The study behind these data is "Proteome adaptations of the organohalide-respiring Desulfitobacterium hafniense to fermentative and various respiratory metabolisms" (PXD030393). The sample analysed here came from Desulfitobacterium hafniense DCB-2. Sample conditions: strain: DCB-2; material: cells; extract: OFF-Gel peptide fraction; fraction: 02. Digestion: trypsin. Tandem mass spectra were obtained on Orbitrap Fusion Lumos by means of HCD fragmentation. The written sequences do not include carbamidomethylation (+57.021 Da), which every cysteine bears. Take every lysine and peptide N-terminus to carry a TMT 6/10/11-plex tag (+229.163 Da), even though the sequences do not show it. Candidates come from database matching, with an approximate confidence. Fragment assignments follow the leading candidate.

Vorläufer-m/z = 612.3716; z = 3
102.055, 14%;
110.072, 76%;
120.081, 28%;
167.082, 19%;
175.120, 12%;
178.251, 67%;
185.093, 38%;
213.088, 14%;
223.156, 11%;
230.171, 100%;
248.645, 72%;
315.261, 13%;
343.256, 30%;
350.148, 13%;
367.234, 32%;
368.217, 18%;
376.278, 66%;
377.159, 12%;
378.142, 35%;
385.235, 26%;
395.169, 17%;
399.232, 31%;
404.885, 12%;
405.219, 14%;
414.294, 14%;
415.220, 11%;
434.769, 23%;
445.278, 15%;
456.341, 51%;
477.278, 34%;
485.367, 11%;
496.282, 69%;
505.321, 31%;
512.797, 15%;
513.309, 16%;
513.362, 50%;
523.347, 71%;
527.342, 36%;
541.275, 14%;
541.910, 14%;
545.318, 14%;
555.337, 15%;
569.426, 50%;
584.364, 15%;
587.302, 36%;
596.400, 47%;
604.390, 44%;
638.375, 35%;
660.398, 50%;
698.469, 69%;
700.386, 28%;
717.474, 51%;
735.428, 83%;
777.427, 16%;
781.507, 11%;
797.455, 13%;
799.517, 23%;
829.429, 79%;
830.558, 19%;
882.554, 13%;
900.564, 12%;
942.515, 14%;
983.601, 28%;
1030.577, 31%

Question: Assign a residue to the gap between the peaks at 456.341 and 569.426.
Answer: gap=113.085; residue=leucine or isoleucine (L/I); residue mass=113.084

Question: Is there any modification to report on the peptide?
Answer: No, there is none to report.

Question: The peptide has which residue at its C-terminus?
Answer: The residue is lysine (K).

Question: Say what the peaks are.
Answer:
- 376.278: y1
- 523.347: y2
- 638.375: y3
- 735.428: y4
- 368.217: y4^2
- 343.256: b1
- 456.341: b2
- 569.426: b3
- 698.469: b4
- 799.517: b5
- 900.564: b6
- 781.507: b5-H2O
- 882.554: b6-H2O
- 983.601: b7-H2O
- 315.261: a1
- 102.055: immonium E
- 120.081: immonium F
- 230.171: cleaved tag

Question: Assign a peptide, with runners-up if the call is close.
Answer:
* LIIETTTVPDFK | 0.99